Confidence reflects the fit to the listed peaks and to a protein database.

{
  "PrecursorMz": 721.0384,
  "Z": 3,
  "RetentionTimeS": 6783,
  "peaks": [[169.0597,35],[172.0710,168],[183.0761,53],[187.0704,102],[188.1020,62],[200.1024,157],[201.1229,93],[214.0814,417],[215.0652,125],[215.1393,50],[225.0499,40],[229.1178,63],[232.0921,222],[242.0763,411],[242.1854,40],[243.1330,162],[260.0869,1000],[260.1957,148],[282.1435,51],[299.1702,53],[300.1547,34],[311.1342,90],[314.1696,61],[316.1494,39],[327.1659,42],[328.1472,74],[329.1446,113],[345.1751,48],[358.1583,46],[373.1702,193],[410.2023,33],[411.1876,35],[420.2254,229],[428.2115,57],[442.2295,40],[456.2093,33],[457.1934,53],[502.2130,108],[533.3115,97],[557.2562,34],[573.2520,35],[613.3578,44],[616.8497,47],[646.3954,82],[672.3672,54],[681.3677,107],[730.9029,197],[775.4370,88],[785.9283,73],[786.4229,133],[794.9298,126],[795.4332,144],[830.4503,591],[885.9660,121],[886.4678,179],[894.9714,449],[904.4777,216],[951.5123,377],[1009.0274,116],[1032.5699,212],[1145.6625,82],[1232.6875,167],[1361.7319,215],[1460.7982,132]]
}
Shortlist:
* [Carbamidomethyl]-SDLEAQVESLKEELLC[Carbamidomethyl]LK (45%)
* [Carbamidomethyl]-SDLEAQVESLKEELIC[Carbamidomethyl]LK (45%)
The sequence fits with Ile and with Leu.
Measured neutral mass: 2160.093 Da
Fragment ions for the leading candidate: int. AQ (200.1024), int. SL (201.1229), int. LE-CO (215.1393), int. DL (229.1178), a2 (232.0921), b2-H2O (242.0763), y2-H2O (242.1854), int. LE (243.1330), b2 (260.0869), y2 (260.1957), int. AQV (299.1702), int. EAQ-H2O (311.1342), int. LEA (314.1696), int. VES (316.1494), int. EAQ (329.1446), a3 (345.1751), int. DLE (358.1583), b3 (373.1702), y3 (420.2254), int. EAQV (428.2115), int. LEAQ (442.2295), b4 (502.2130), y4 (533.3115), b5 (573.2520), y10^2 (616.8497), y5 (646.3954), y11-H2O^2 (672.3672), y11^2 (681.3677), y12^2 (730.9029), y6 (775.4370), y13-H2O^2 (785.9283), y13-NH3^2 (786.4229), y13^2 (794.9298), y13^2+i (795.4332), y14^2 (830.4503), y15-H2O^2 (885.9660), y7-H2O (886.4678), y15^2 (894.9714), y7 (904.4777), y16^2 (951.5123), y17^2 (1009.0274), y8 (1032.5699), y9 (1145.6625), y10 (1232.6875), y11 (1361.7319), y12 (1460.7982)

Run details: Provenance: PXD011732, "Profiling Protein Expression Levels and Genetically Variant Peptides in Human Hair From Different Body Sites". The biological source of the sample is Homo sapiens. The sample was digested using trypsin. Instrument and fragmentation method: Q Exactive, HCD.